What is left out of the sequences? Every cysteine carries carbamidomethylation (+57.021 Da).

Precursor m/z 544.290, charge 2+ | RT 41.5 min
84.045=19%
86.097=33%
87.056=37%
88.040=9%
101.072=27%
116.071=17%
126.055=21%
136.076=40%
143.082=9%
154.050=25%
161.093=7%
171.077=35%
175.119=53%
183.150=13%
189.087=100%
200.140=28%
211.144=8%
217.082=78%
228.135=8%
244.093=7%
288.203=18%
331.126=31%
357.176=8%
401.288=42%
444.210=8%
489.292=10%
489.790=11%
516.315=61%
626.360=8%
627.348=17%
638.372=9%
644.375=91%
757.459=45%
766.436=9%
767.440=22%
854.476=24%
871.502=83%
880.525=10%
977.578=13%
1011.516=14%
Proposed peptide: SENLQDLIR
Match confidence: 99%
Mods: none | Molecular formula: C45H78N14O17 | Theoretical neutral mass: 1086.5669 Da | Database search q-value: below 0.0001 | Protein match: calcium/calmodulin-dependent protein kinase (FUG_LOCUS477335, A0A4E9EI19) | Position in protein: 222-230 | Taxon: Gibberella zeae | Precursor neutral mass: 1086.565 Da
Ion assignments:
84.045=19% (imm E-H2O)
86.097=33% (imm L/I)
87.056=37% (imm N)
88.040=9% (imm D)
101.072=27% (imm Q)
116.071=17% (?)
126.055=21% (?)
136.076=40% (?)
143.082=9% (?)
154.050=25% (?)
161.093=7% (?)
171.077=35% (?)
175.119=53% (y1)
183.150=13% (?)
189.087=100% (a2)
200.140=28% (NL-CO internal)
211.144=8% (?)
217.082=78% (b2)
228.135=8% (NL internal)
244.093=7% (EN internal)
288.203=18% (y2)
331.126=31% (b3)
357.176=8% (ENL internal)
401.288=42% (y3)
444.210=8% (b4)
489.292=10% (?)
489.790=11% (?)
516.315=61% (y4)
626.360=8% (y5-H2O)
627.348=17% (y5-NH3)
638.372=9% (?)
644.375=91% (y5)
757.459=45% (y6)
766.436=9% (?)
767.440=22% (?)
854.476=24% (y7-NH3)
871.502=83% (y7)
880.525=10% (?)
977.578=13% (?)
1011.516=14% (?)

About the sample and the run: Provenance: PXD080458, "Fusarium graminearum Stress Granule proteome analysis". The biological material was derived from Fusarium graminearum. Recorded for this sample: extract: stress granule-enriched fraction. Protein digestion was performed with trypsin. Measured on Q Exactive.